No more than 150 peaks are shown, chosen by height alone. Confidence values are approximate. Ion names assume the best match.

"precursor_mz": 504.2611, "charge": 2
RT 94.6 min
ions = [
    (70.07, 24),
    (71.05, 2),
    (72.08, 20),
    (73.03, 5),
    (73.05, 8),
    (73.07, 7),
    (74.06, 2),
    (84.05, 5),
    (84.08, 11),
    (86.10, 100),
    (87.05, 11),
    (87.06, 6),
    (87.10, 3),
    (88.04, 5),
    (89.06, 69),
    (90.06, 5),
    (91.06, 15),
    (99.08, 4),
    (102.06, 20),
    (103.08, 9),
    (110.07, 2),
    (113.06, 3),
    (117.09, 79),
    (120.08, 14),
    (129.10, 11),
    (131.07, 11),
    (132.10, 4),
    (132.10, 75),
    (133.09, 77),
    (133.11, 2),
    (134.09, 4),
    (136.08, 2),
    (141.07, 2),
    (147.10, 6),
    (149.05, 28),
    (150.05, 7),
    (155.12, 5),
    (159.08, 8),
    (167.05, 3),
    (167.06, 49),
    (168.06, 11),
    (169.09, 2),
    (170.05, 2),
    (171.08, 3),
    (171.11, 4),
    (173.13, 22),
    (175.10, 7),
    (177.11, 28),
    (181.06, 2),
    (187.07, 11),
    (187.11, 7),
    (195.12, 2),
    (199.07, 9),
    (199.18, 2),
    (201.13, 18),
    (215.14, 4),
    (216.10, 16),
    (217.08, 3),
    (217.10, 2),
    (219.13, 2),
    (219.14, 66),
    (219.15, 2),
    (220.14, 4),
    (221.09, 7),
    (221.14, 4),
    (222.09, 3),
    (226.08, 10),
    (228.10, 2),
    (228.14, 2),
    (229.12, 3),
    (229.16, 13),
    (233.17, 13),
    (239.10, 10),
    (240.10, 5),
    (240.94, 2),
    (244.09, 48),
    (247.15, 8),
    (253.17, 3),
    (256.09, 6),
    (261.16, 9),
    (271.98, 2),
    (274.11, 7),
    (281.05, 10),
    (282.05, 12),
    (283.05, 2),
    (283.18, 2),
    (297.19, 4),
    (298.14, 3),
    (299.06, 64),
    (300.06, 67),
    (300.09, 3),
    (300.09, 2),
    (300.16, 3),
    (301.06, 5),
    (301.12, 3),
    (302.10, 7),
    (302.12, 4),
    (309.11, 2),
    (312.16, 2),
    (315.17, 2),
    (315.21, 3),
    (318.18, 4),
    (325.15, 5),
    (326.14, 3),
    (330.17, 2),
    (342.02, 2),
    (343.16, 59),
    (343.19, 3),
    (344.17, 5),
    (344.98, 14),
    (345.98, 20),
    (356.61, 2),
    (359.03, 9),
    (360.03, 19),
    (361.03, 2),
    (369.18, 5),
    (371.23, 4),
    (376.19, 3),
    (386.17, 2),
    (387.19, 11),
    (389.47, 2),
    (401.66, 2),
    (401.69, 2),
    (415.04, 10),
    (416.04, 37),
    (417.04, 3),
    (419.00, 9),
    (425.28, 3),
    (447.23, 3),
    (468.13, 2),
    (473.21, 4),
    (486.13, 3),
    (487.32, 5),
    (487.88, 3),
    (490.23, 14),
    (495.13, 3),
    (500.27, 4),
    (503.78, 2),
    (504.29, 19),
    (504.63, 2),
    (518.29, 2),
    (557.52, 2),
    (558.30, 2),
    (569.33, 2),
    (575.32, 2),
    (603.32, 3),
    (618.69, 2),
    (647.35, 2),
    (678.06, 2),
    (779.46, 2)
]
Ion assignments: 72.08 immonium V; 84.05 immonium E-H2O; 86.10 immonium L/I; 87.06 a_1; 87.10 immonium L/I iso1; 102.06 immonium E; 120.08 immonium F; 132.10 y_1; 133.11 y_1 iso1; 201.13 y_2-H2O; 216.10 a_2; 217.10 a_2 iso1; 219.14 y_2; 220.14 y_2 iso1; 226.08 b_2-H2O; 244.09 b_2; 256.09 int. GES-H2O; 274.11 int. GES; 300.16 int. IGE; 315.17 a_3; 318.18 int. FIG; 325.15 b_3-H2O; 326.14 b_3-NH3; 330.17 y_3-H2O; 343.16 b_3; 344.17 b_3 iso1; 376.19 int. EVF; 387.19 y_4-H2O; 447.23 int. FIGE; 473.21 b_4-NH3; 490.23 b_4; 500.27 y_5-H2O; 518.29 y_5; 575.32 a_5; 603.32 b_5; 647.35 y_6-H2O
Candidate peptides:
1) NEVFIGESL (secure, 99%)
Molecular formula: C45H70N10O16; Bonds covered: 6 of 8; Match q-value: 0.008; Source protein: NAD kinase 2, mitochondrial (NADK2, Q4G0N4); Protein's organism: Homo sapiens; Neutral mass: 1006.508 Da; Stretches of unproven order: N1-E2, G6-E7

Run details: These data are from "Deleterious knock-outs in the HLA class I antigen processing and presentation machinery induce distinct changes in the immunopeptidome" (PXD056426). The biological material was derived from Homo sapiens. Sample conditions: strain: HAP1; material: cultured cells; extract: HLA class I immunopeptides (W6/32 immunoprecipitation). The workflow contained no protease digestion step. Which instrument and fragmentation? Q Exactive HF and HCD.